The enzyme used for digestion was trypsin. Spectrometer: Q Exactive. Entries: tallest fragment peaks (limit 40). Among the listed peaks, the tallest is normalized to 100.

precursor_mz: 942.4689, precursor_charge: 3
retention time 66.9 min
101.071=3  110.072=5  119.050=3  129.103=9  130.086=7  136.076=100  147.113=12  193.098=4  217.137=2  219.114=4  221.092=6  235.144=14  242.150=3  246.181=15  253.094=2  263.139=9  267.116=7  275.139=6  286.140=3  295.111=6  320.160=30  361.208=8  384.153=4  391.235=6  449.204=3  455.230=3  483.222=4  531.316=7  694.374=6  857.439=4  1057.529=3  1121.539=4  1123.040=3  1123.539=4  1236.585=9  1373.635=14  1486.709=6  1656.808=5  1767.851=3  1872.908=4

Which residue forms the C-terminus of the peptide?
Lysine, symbol K.

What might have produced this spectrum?
VGYVYMLQSQGLLHDTYYYGIDVK
Conf.: firm

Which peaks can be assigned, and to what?
- 147.113: y1
- 246.181: y2
- 361.208: y3
- 531.316: y5
- 694.374: y6
- 857.439: y7
- 1121.539: y9
- 1236.585: y10
- 1373.635: y11
- 1486.709: y12
- 1656.808: y14
- 320.160: b3
- 130.086: y1-NH3
- 1767.851: y15-NH3
- 129.103: a2
- 193.098: int(GY-CO)
- 221.092: int(GY)
- 235.144: int(YV-CO)
- 242.150: int(LQ)
- 253.094: int(HD)
- 263.139: int(YV)
- 267.116: int(YM-CO)
- 286.140: int(GID)
- 295.111: int(YM)
- 384.153: int(YYG)
- 449.204: int(YGID)
- 483.222: int(GYVY)
- 101.071: imm Q
- 110.072: imm H
- 136.076: imm Y